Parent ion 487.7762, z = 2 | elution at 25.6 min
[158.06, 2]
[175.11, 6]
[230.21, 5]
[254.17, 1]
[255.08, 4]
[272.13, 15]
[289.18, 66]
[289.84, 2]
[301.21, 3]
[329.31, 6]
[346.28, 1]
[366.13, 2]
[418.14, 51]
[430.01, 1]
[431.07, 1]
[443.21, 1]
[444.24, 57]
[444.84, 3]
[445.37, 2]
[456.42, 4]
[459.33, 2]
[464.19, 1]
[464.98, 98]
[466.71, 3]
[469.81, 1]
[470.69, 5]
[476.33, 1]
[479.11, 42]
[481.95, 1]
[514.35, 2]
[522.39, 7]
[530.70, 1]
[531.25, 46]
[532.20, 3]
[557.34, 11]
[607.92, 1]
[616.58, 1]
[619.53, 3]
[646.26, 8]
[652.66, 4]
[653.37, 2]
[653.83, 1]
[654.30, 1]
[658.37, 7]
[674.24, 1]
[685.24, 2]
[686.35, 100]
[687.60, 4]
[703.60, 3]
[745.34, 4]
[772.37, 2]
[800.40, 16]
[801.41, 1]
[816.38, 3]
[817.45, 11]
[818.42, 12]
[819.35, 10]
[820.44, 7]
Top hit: [+229.1629]-ITDSGPR 0.80
Observed mass: 973.538 Da
Assigned peaks:
m/z 158.06: y1-NH3
m/z 175.11: y1
m/z 255.08: y2-NH3
m/z 272.13: y2
m/z 444.24: b2
m/z 479.11: parent-H2O++
m/z 531.25: y5
m/z 532.20: y5 isotope
m/z 646.26: b4
m/z 800.40: b6
m/z 801.41: b6 isotope

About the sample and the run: The sample material stems from Mus musculus. Sample details: strain: embryonic stem cells; material: cells; extract: CAPTURE2.0 biotin pull-down (biotinylated dCas9 with MIR-targeting sgRNAs). The digest was prepared with trypsin. Fragmentation was carried out by CID, with Orbitrap Eclipse as the instrument. MS2 resolution: low (0.5 m/z tolerance).